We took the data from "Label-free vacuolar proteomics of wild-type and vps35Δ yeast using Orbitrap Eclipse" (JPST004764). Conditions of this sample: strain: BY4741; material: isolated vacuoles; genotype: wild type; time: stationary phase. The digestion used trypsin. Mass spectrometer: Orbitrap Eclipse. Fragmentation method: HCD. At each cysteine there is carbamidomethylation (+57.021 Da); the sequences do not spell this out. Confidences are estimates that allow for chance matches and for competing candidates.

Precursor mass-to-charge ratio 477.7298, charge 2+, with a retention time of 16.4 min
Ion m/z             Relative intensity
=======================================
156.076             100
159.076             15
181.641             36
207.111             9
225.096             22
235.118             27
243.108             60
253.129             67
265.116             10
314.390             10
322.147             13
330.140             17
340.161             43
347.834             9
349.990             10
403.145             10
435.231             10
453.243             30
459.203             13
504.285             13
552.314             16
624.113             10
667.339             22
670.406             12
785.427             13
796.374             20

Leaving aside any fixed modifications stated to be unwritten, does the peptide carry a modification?
No, there is none to report.

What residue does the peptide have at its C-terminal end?
Histidine, H.

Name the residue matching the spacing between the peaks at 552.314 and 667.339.
The gap amounts to 115.025; the matching residue is aspartate (D) at residue mass 115.027.

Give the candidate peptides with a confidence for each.
GTEDVISPH (99%)

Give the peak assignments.
156.076 y1+; 159.076 b2+; 235.118 y2-H2O+; 253.129 y2+; 322.147 y3-H2O+; 340.161 y3+; 403.145 b4+; 435.231 y4-H2O+; 453.243 y4+; 552.314 y5+; 667.339 y6+; 796.374 y7+

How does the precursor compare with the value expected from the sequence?
theoretical_mz=477.7300; error=-0.4 ppm.

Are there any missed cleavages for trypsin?
Count: 0.

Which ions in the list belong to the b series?
b2 and b4.